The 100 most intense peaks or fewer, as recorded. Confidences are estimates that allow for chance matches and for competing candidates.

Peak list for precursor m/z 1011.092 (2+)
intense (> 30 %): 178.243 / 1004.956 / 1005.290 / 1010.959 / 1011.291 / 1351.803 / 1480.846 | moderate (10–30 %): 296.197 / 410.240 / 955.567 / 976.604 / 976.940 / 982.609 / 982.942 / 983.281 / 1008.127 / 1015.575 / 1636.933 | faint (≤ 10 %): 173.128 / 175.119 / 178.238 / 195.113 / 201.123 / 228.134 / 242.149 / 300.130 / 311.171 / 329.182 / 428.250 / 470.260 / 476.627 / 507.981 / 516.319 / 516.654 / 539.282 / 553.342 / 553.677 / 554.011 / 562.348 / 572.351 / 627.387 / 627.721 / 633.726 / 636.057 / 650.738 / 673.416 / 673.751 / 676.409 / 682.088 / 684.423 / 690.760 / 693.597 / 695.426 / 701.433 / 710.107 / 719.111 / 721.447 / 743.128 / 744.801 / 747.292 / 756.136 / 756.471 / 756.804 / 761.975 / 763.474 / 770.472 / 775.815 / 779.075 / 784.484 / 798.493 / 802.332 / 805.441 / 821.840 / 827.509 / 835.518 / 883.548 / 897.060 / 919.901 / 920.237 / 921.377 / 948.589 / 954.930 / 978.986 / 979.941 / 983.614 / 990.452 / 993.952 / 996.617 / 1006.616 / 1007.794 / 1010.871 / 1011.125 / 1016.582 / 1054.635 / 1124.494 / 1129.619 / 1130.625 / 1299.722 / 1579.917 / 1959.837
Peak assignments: 175.119 y1 +R | 572.351 y5 | 756.471 y7 +AL | 827.509 y8 +A | 955.567 y9 +Q | 1054.635 y10 +V | 1351.803 y13 +PSL | 676.409 y13^2 | 1480.846 y14 +E | 1579.917 y15 +V | 1636.933 y16 +G | 201.123 b2 +IS | 296.197 b3-18 | 173.128 a2 | 228.134 int. AGV | 242.149 int. LAG | 329.182 int. SLAG | 428.250 int. SLVQ
Putative peptide: ISLAGVEPSLVQAALGQLVR
Estimated confidence: high
PTMs: none | Theoretical neutral mass: 2020.1681 Da | Cleavages seen: 11 of 19 | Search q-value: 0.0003 | Observed mass: 2020.169 Da | Stretches of unproven order: I1-S2, L3-A4, P8-L10, A14-L15, G16-V19

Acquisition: The sample was obtained from Homo sapiens. Sample conditions: material: post mortem brain cortex. The sample was digested using trypsin. The instrument in this experiment was Orbitrap Fusion Lumos; ions were fragmented by HCD.